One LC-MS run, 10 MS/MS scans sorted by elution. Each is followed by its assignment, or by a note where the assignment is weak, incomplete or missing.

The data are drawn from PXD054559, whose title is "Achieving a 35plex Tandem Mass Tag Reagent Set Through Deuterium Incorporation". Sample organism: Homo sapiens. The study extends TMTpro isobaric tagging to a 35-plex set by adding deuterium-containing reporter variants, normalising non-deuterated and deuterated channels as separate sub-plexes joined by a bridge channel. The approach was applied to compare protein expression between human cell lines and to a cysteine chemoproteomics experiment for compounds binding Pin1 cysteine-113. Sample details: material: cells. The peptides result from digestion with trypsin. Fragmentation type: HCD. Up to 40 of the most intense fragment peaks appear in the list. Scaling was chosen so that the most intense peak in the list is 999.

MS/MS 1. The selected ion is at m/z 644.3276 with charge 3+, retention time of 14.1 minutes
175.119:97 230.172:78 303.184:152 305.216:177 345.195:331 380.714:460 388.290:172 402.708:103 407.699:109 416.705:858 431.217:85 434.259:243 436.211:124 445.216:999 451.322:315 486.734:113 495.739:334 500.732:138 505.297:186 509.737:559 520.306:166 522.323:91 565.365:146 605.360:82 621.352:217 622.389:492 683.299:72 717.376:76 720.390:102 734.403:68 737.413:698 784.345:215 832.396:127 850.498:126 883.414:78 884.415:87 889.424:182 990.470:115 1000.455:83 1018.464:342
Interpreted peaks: 175.119 y1 +R, 683.299 y5, 784.345 y6 +T, 883.414 y7 +V, 520.306 b2 +(+304.21)-SQ, 621.352 b3 +T, 305.216 whole tag, 884.415 y7 isotope
Match: (+304.21)-SQTPNNTVTYESER isolated at M+1 (prob. 0.75)

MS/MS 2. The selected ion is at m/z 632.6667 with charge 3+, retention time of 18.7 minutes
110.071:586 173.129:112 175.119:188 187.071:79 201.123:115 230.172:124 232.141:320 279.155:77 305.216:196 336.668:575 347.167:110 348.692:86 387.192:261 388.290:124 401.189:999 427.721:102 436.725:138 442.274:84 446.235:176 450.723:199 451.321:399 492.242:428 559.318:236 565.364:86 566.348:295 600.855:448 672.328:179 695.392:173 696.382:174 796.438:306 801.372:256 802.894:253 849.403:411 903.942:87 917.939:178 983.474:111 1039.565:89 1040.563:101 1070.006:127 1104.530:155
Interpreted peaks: 451.321 y1 +K(+304.21), 566.348 y2 +D, 695.392 y3 +E, 796.438 y4 +T, 442.274 b1 +(+304.21)-H, 279.155 b2²⁺ +D, 672.328 b3 +D, 336.668 b3²⁺, 801.372 b4 +E, 401.189 b4²⁺, 450.723 b5²⁺ +V, 983.474 b6-H2O, 492.242 b6-H2O²⁺, 173.129 internal-VT-CO, 201.123 internal-VT, 110.071 Imm-H, 305.216 whole tag
Match: (+304.21)-HDDEVTVTEDK(+304.21) (prob. 0.99)
Error: +0.7 ppm

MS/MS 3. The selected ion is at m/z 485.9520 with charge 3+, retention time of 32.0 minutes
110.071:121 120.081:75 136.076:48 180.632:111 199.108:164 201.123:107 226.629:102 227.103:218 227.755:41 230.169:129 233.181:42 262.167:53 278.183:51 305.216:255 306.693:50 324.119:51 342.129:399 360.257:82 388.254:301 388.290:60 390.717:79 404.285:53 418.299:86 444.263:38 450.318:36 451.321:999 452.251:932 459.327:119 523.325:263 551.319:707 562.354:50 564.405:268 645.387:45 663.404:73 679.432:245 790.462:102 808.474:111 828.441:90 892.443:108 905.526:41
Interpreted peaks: 451.321 y1 +K(+304.21), 564.405 y2 +I, 679.432 y3 +D, 808.474 y4 +E, 905.526 y5 +P, 452.251 b1 +(+304.21)-M(+15.99), 551.319 b2 +V, 892.443 b5 +PED, 790.462 y4-H2O, 444.263 y5-H2O²⁺, 828.441 b5-CH4SO, 523.325 a2, 199.108 internal-PE-CO, 227.103 internal-PE, 324.119 internal-PED-H2O, 342.129 internal-PED, 305.216 whole tag
Match: (+304.21)-M(+15.99)VPEDIK(+304.21) (prob. 0.99)
Error: +2.9 ppm

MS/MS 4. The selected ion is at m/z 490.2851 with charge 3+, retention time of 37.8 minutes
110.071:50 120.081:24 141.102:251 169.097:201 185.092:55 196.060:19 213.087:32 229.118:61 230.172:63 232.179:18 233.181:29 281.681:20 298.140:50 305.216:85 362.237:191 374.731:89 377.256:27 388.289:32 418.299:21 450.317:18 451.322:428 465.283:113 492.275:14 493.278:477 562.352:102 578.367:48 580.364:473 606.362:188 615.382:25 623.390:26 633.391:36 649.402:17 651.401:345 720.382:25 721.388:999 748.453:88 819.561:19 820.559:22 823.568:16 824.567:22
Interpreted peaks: 451.322 y1 +K(+304.21), 580.364 y2 +E, 651.401 y3 +A, 748.453 y4 +P, 374.731 y4²⁺, 362.237 b1 +(+304.21)-G, 493.278 b2 +M, 606.362 b3 +L, 721.388 b4 +D, 562.352 y2-H2O, 281.681 y2-H2O²⁺, 633.391 y3-H2O, 465.283 a2, 578.367 a3, 141.102 internal-PA-CO, 169.097 internal-PA, 185.092 internal-DP-CO, 213.087 internal-DP, 229.118 internal-LD, 298.140 internal-PAE, 305.216 whole tag
Match: (+304.21)-GMLDPAEK(+304.21) (prob. 0.99)
Error: +5.6 ppm

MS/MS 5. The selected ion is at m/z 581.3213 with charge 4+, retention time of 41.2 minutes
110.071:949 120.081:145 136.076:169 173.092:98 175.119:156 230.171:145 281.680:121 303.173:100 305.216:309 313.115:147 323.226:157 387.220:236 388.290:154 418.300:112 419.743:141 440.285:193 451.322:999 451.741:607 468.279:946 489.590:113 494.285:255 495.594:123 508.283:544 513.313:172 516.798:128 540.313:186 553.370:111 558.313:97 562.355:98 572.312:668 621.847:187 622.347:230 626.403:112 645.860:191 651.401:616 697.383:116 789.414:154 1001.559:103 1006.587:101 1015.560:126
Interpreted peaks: 451.322 y1 +K(+304.21), 651.401 y3 +AE, 513.313 b2 +(+304.21)-AH, 387.220 b4²⁺ +LM(+15.99), 451.741 b5²⁺ +E, 1015.560 b6 +I, 508.283 b6²⁺, 572.312 b7²⁺ +Q, 621.847 b8²⁺ +V, 562.355 y2-H2O, 281.680 y2-H2O²⁺, 110.071 Imm-H, 305.216 whole tag, 622.347 b8²⁺ isotope
Match: (+304.21)-AHLM(+15.99)EIQVN(+0.98)GGTVAEK(+304.21) (prob. 0.90)
Error: +0.6 ppm

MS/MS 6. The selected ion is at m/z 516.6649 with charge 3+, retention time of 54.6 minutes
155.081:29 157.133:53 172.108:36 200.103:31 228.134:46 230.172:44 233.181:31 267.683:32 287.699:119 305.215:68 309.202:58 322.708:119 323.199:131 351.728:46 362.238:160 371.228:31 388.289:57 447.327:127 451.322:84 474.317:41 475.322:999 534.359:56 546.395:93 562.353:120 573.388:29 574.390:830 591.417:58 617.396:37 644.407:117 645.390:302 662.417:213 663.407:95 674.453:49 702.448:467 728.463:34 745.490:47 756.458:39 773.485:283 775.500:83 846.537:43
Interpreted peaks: 451.322 y1 +K(+304.21), 534.359 y2 +T(-18.01), 267.683 y2²⁺, 662.417 y3 +Q, 775.500 y4 +L, 846.537 y5 +A, 362.238 b1 +(+304.21)-G, 475.322 b2 +L, 574.390 b3 +V, 702.448 b4 +Q, 773.485 b5 +A, 644.407 y3-H2O, 645.390 y3-NH3, 322.708 y3-H2O²⁺, 323.199 y3-NH3²⁺, 756.458 b5-NH3, 447.327 a2, 546.395 a3, 674.453 a4, 745.490 a5, 172.108 internal-QA-CO, 200.103 internal-QA, 228.134 internal-VQ, 305.215 whole tag
Match: (+304.21)-GLVQALQT(-18.01)K(+304.21) (prob. 0.90)
Error: +2.4 ppm

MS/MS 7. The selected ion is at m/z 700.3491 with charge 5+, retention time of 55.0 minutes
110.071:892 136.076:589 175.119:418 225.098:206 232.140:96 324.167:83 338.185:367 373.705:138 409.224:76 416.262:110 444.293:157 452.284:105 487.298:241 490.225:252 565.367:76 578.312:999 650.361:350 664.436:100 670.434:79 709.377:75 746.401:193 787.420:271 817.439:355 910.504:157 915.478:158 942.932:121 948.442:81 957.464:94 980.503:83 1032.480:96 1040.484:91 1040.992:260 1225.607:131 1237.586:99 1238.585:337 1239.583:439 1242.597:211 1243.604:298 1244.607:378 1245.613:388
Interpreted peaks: 175.119 y1 +R, 232.140 y2 +G, 416.262 y4 +AL, 487.298 y5 +A, 650.361 y6 +Y, 787.420 y7 +H, 915.478 y8 +Q, 942.932 y17²⁺, 1040.992 y19²⁺ +PV, 578.312 b3 +(+304.21)-ASD, 746.401 b5 +PA, 817.439 b6 +A, 980.503 b7 +Y, 1032.480 y19-NH3²⁺, 225.098 internal-SH, 324.167 internal-VSH, 338.185 internal-SHL, 110.071 Imm-H, 136.076 Imm-Y
Match: (+304.21)-ASDPAAYVSHLPVHQDGSC(+57.02)N(+0.98)GLQHYAALGR isolated at M+1 (prob. 0.70); else (+304.21)-ASDPAAYVSHLPVHQDGSC(+57.02)NGLQHYAALGR isolated at M+2 (prob. 0.10); else (+304.21)-ASDPAAYVSHLPVHQ(+0.98)DGSC(+57.02)NGLQHYAALGR isolated at M+1 (prob. 0.10)

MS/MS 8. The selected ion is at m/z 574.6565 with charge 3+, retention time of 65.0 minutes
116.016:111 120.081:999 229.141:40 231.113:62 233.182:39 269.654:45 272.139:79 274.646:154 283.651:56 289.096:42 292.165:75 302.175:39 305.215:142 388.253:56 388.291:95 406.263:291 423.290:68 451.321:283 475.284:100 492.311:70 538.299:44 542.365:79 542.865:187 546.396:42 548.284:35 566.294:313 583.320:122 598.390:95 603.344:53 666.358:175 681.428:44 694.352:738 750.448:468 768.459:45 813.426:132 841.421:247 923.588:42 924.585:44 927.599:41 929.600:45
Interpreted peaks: 451.321 y1 +K(+304.21), 598.390 y2 +F, 681.428 y3 +T(-18.01), 768.459 y4 +S, 406.263 b1 +(+304.21)-T, 566.294 b2 +C(+57.02), 694.352 b3 +Q, 841.421 b4 +F, 750.448 y4-H2O, 548.284 b2-H2O, 538.299 a2, 666.358 a3, 813.426 a4, 231.113 internal-T(-18.01)F, 289.096 internal-C(+57.02)Q, 120.081 Imm-F, 305.215 whole tag
Match: (+304.21)-TC(+57.02)QFLST(-18.01)FK(+304.21) (prob. 0.80); else (+304.21)-TC(+57.02)QFLS(-18.01)TFK(+304.21) (prob. 0.05)

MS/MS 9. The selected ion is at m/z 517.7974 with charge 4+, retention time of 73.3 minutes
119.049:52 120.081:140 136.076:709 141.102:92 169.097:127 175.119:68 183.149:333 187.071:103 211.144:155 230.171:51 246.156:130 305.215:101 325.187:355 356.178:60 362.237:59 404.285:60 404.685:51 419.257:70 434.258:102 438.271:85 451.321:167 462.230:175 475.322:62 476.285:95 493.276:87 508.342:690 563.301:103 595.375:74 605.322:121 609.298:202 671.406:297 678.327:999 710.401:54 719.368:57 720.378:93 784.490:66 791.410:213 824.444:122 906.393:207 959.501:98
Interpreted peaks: 451.321 y1 +K(+304.21), 508.342 y2 +G, 671.406 y3 +Y, 784.490 y4 +L, 434.258 b1 +(+304.21)-E, 563.301 b2 +E, 678.327 b3 +D, 791.410 b4 +I, 959.501 b6 +PA, 141.102 internal-PA-CO, 169.097 internal-PA, 183.149 internal-IP-CO, 211.144 internal-IP, 325.187 internal-PLN, 438.271 internal-PLNL, 493.276 internal-PAPLN, 136.076 Imm-Y, 305.215 whole tag
Match: (+304.21)-EEDIPAPLNLYGK(+304.21) isolated at M+1 (prob. 0.99)

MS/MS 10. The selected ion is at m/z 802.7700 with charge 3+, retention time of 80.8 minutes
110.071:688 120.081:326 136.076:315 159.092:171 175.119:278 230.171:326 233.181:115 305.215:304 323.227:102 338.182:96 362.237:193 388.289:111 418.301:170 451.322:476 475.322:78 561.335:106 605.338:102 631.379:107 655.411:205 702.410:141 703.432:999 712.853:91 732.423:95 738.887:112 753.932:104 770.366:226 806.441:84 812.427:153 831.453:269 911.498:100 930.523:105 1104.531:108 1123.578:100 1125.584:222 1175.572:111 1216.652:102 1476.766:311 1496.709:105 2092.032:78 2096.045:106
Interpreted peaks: 451.322 y1 +K(+304.21), 655.411 y3 +GF, 1216.652 y8, 1476.766 y10 +PY, 738.887 y10²⁺, 362.237 b1 +(+304.21)-G, 631.379 b4 +PAT, 702.410 b5 +A, 831.453 b6 +E, 930.523 b7 +V, 120.081 Imm-F, 136.076 Imm-Y, 305.215 whole tag
Match: (+304.21)-GPATAEVPYPDDLVGFK(+304.21) plus a sodium ion in place of a proton (+21.982 Da), site not determined (prob. 0.90)